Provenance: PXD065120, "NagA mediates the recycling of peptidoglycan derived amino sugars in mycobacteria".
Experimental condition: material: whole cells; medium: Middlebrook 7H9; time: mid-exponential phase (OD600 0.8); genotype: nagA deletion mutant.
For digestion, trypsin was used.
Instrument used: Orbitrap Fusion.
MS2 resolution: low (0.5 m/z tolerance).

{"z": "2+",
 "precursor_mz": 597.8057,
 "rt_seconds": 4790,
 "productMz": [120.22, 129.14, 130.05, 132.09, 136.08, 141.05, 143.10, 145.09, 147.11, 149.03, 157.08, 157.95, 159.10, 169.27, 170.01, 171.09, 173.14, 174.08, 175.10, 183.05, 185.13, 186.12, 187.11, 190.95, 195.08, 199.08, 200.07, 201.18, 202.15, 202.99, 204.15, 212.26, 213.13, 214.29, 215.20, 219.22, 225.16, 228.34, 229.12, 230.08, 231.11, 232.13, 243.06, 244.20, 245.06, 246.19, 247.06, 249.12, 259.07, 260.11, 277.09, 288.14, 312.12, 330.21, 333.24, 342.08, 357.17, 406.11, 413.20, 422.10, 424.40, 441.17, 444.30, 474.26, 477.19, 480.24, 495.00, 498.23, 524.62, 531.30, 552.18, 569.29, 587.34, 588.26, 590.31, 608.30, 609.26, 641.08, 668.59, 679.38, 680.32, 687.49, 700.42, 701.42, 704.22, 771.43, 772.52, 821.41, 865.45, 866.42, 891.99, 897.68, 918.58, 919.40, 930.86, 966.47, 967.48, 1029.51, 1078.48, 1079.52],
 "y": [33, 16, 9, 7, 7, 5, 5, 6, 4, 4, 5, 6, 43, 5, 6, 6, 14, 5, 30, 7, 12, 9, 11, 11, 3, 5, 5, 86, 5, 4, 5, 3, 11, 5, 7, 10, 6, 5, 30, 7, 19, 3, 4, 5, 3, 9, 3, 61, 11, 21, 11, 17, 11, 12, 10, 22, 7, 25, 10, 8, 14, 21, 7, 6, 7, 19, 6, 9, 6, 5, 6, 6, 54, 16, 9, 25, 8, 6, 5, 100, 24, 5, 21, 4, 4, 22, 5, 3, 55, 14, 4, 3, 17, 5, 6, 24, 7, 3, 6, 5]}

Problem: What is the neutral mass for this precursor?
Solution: 1193.597 Da. Working: subtract the proton mass 1.00728 from the m/z, then multiply by 2.

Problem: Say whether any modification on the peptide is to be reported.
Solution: No, none to report.

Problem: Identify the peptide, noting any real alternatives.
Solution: EFFALPDEVK (confidence 0.99)

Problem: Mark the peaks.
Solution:
147.11 → y1
246.19 → y2
587.34 → y5
700.42 → y6
771.43 → y7
918.58 → y8
277.09 → b2
608.30 → b5
129.14 → y1-H2O
229.12 → y2-NH3
569.29 → y5-H2O
259.07 → b2-H2O
406.11 → b3-H2O
477.19 → b4-H2O
590.31 → b5-H2O
249.12 → a2
120.22 → immonium F
588.26 → y5+i
609.26 → b5+i
701.42 → y6+i
772.52 → y7+i
919.40 → y8+i

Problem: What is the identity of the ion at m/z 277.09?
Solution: The m/z 277.09 peak is b2, meaning the first 2 residues (EF), charge 1+.

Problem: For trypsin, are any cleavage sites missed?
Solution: None present.